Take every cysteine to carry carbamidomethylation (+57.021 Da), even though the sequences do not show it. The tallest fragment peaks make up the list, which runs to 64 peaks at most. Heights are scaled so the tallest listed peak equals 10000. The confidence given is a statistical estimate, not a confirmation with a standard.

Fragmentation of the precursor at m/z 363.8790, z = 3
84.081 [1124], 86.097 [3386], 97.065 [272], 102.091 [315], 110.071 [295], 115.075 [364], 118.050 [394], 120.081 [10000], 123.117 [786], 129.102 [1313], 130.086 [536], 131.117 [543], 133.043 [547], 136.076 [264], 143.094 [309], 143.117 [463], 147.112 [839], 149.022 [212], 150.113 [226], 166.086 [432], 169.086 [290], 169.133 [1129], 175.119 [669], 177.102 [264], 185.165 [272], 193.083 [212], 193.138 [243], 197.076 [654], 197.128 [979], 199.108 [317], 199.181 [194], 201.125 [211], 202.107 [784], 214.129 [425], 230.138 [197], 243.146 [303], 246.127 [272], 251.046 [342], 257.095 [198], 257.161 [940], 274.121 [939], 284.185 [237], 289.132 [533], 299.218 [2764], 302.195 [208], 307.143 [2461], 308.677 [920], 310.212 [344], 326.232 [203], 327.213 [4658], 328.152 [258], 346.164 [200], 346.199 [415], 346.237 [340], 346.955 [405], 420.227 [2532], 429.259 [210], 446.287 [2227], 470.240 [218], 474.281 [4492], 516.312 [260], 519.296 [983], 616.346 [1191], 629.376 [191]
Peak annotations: 147.112 y1 +K, 307.143 y2 +C, 420.227 y3 +L, 519.296 y4 +V, 616.346 y5 +P, 308.677 y5(2+), 214.129 b2 +RG, 327.213 b3 +I, 474.281 b4 +F, 129.102 y1-H2O, 130.086 y1-NH3, 289.132 y2-H2O, 299.218 a3, 446.287 a4, 169.133 internal PV-CO, 197.128 internal PV, 246.127 internal LC-CO, 274.121 internal LC, 310.212 internal PVL, 470.240 internal PVLC, 84.081 Imm-K-NH3, 86.097 Imm-L/I, 120.081 Imm-F, 133.043 Imm-C(cam)
First choice: RGIFPVLCK (0.99)
Molecular formula: C50H84N14O11S
Error: -1.2 ppm
Matched intensity: 76%
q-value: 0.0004
Protein match: Pyruvate kinase PKM (PKM, P14618)
Residues: 467-475
Organism: Homo sapiens
Neutral mass: 1088.615 Da
Termini: one end was not made by the enzyme
Stretches of unproven order: R1-G2

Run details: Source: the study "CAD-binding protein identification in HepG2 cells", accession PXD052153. The sample originates from Homo sapiens. The sample: strain: HepG2; material: cell lysate; genotype: stable expression of FLAG-tagged CAD; treatment: pull-down with bait FLAG-CAD; extract: anti-FLAG M2 affinity purification, on-bead tryptic digest. The digesting enzyme was trypsin. Fragmentation was carried out by HCD, with Q Exactive as the instrument.